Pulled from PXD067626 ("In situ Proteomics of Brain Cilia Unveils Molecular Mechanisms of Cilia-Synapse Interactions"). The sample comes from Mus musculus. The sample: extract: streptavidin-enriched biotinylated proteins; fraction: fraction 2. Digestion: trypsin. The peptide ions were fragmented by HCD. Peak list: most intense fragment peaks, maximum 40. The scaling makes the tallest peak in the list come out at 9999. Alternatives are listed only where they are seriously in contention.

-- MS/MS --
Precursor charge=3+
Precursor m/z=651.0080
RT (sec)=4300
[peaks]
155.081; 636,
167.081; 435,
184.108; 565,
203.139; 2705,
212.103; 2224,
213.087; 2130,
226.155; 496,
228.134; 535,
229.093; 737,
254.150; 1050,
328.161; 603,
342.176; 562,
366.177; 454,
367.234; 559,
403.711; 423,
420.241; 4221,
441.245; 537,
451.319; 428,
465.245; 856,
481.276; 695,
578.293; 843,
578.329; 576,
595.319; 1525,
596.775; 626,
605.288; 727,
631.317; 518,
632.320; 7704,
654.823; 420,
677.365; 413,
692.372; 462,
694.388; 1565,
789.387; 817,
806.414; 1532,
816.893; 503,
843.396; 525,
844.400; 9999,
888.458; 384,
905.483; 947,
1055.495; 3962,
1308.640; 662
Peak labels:
y2: 203.139
b1: 420.241
b3: 632.320
b5: 844.400
b7: 1055.495
b10: 1308.640
internal PG: 155.081
internal PN-CO: 184.108
internal PN: 212.103
internal PD: 213.087
internal IN: 228.134
internal NN: 229.093
internal PGV: 254.150
internal NNV: 328.161
internal INN: 342.176
internal PNPG: 366.177
internal PGVI: 367.234
internal VINN: 441.245
internal PNPGV: 465.245
internal PGVIN: 481.276
internal PNPGVI: 578.329
internal PGVINN: 595.319
Best hit: (+304.21)-DPDPDPNPGVINNVLA - 90%
PTMs: a TMTpro tag on the N-terminus; Calculated mass: 1950.0019 Da; Precursor error: +0.1 ppm; Backbone bonds with an ion: 6 of 15